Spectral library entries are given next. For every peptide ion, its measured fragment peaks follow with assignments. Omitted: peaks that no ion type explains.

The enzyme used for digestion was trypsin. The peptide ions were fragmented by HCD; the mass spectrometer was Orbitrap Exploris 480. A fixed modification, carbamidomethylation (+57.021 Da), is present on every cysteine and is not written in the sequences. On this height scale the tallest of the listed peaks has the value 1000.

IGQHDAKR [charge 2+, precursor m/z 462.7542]
101.071 / 387 imm Q
110.071 / 352 imm H
143.117 / 83 a2
171.113 / 102 b2
175.119 / 496 y1
299.172 / 148 b3
313.671 / 380 y5²⁺
368.697 / 166 y6-H2O²⁺
369.191 / 178 y6-NH3²⁺
374.251 / 233 y3
406.211 / 1000 y7²⁺
408.237 / 123 a4
436.228 / 78 b4
453.753 / 100 p-H2O²⁺
454.243 / 283 p-NH3²⁺
489.278 / 524 y4
551.260 / 85 b5
622.292 / 65 b6
626.339 / 802 y5
750.387 / 82 b7
754.399 / 132 y6
811.415 / 446 y7
Confidence: almost certain